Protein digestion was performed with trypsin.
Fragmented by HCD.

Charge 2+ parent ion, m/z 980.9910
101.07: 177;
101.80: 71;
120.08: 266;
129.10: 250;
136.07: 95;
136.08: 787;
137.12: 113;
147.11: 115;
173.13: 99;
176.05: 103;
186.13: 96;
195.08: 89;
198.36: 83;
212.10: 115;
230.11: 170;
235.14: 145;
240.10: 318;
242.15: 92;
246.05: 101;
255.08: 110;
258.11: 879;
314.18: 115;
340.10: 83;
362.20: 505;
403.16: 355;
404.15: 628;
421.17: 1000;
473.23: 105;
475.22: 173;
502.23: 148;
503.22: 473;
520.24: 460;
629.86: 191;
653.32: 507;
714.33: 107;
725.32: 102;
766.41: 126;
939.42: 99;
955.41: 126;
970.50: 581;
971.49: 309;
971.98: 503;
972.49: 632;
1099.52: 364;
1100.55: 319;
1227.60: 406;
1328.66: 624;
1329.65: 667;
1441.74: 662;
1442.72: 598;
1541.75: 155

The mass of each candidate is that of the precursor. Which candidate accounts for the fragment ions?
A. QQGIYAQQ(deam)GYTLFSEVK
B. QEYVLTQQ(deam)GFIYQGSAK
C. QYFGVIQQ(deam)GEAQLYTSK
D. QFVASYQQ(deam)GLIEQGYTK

QEYVLTQQ(deam)GFIYQGSAK, option B. b and y ions that find a matching peak: 1 for A, 12 for B, 1 for C and 1 for D.

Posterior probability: 90%
Could also be: QEYVLTQ(deam)QGFIYQGSAK (prob. 10%)
Peak identities (best match): 101.07 = a1, 120.08 = Imm-F, 129.10 = y1-H2O, 136.08 = Imm-Y, 147.11 = y1, 230.11 = a2, 240.10 = b2-H2O, 258.11 = b2, 362.20 = y4, 403.16 = b3-H2O, 404.15 = b3-NH3, 421.17 = b3, 473.23 = y5-NH3, 502.23 = b4-H2O, 503.22 = b4-NH3, 520.24 = b4, 653.32 = y6, 766.41 = y7, 970.50 = y9, 971.98 = precursor-H2O(2+), 972.49 = precursor-NH3(2+), 1099.52 = y10, 1227.60 = y11, 1328.66 = y12, 1441.74 = y13